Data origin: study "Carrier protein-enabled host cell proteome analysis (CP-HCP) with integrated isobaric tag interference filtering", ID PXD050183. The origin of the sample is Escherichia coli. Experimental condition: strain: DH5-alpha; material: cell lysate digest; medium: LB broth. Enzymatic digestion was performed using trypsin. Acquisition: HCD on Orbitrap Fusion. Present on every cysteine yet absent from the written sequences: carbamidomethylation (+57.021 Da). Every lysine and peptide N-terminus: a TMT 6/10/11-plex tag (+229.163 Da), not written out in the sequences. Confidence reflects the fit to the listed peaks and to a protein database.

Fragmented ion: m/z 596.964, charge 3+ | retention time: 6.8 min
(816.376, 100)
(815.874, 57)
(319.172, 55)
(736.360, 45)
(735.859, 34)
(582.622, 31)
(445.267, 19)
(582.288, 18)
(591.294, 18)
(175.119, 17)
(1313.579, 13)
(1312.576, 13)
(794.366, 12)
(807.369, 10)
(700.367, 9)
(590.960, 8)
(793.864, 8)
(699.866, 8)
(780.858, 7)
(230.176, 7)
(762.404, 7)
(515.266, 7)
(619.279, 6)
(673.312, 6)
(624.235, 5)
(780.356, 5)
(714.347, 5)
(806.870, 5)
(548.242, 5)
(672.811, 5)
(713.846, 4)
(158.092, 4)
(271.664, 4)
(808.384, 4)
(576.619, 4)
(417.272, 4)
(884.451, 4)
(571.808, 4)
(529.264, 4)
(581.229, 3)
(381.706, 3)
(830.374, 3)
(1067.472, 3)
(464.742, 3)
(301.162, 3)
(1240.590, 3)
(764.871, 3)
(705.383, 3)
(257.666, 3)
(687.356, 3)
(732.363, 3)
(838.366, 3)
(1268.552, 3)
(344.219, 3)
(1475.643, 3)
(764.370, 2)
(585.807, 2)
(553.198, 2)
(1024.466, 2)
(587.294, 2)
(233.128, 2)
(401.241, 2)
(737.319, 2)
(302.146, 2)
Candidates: unidentified
Measured neutral mass: 1787.870 Da